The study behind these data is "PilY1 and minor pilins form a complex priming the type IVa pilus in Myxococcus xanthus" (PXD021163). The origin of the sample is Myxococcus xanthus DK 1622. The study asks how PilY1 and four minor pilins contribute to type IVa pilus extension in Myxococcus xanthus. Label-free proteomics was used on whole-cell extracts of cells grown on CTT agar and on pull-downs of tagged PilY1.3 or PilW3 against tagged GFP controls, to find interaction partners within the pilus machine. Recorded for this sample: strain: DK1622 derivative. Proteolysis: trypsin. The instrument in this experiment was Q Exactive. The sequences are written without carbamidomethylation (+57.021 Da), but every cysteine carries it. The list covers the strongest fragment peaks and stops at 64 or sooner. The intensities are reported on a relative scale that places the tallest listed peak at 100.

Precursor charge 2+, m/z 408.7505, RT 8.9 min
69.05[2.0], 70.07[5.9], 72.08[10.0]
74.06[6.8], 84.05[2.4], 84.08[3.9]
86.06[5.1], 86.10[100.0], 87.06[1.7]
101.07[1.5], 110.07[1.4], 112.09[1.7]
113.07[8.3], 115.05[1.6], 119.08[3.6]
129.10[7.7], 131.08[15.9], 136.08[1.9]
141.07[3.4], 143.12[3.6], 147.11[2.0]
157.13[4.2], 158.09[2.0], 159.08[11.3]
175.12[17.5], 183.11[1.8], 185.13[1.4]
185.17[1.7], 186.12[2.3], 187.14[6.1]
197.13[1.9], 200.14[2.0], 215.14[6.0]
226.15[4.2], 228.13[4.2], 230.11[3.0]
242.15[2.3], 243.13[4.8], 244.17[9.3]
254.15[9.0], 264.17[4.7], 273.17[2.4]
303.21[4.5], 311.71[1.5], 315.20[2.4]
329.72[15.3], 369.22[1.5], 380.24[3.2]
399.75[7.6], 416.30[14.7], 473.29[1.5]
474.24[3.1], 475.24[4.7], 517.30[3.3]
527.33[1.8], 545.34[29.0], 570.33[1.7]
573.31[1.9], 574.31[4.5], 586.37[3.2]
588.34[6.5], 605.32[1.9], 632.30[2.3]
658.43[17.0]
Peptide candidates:
  GTLEIKR (tentative, 50%)
  GTLELKR (tentative, 50%)
Mass alone cannot separate the I and L versions.
Precursor neutral mass: 815.486 Da
Peak annotations, assuming the first: {"86.10": "L/I immonium", "545.34": "y4", "175.12": "y1", "658.43": "y5", "131.08": "a2", "329.72": "y5^2", "416.30": "y3", "159.08": "b2", "244.17": "a3", "254.15": "b3-H2O", "399.75": "precursor-H2O^2", "74.06": "T immonium", "187.14": "internal TL-CO", "215.14": "internal TL", "243.13": "internal LE", "264.17": "y4-H2O^2", "303.21": "y2", "84.08": "K-NH3 immonium", "141.07": "b2-H2O", "380.24": "y6^2", "84.05": "E-H2O immonium", "273.17": "y4^2", "158.09": "y1-NH3", "197.13": "internal TL-H2O", "527.33": "y4-H2O", "112.09": "R-NH3 immonium"}